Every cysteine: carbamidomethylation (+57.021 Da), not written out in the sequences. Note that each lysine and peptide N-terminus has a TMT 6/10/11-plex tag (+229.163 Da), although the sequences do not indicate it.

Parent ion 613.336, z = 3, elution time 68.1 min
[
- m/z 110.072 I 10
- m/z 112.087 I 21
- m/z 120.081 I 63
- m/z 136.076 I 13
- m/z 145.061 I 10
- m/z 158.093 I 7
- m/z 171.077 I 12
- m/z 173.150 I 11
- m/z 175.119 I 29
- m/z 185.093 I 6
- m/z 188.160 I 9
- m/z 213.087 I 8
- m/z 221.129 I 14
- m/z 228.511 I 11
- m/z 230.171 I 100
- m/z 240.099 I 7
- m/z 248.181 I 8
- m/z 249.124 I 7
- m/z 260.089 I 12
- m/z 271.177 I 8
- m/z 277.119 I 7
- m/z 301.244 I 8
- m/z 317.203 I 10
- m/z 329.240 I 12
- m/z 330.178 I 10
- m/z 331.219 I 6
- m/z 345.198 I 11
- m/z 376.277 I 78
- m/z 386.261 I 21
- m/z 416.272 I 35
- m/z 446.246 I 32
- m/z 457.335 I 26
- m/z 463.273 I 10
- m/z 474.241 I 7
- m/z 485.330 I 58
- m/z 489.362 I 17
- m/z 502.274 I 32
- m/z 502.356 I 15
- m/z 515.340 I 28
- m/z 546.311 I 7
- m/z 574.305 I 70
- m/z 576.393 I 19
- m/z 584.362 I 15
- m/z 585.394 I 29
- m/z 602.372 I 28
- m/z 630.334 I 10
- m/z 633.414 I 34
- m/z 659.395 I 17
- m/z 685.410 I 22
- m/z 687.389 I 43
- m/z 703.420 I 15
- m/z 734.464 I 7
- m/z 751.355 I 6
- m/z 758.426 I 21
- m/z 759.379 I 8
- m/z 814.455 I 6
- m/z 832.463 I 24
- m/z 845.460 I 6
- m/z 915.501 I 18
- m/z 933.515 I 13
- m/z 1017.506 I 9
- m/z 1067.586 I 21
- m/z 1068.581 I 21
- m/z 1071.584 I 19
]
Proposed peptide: TDQIASGDSTGSIK, 99%
Mods: only the fixed ones | Molecular formula: C71[13C]8H134N18[15N]2O29 | Calculated mass: 1836.9835 Da | Intensity explained: 38% | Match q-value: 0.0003 | Protein match: U3 small nucleolar RNA-associated protein 4 (UTP4, Q06679) | Protein positions: 250-263 | Observed mass: 1836.986 Da | Stretches of unproven order: G7-D8
Fragment annotation: intact tag 230.171, int SGD 260.089, b1 331.219, y1 376.277, b2 446.246, y2 489.362, a3 546.311, b3 574.305, y3 576.393, y4 633.414, a4 659.395, b4 687.389, y5 734.464, b5 758.426, b6 845.460, b8 1017.506

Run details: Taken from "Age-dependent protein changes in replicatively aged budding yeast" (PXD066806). The specimen is from Saccharomyces cerevisiae. Nuclei isolated with a kit, bead-beaten in urea buffer, reduced, alkylated, methanol/chloroform precipitated, trypsin digested, C18 desalted, TMT labelled and pooled; nano C18 LC, 2 h gradient, Q Exactive HF-X, HCD MS2. Conditions of this sample: strain: BY4743 (diploid); material: isolated nuclei. The protease here was trypsin.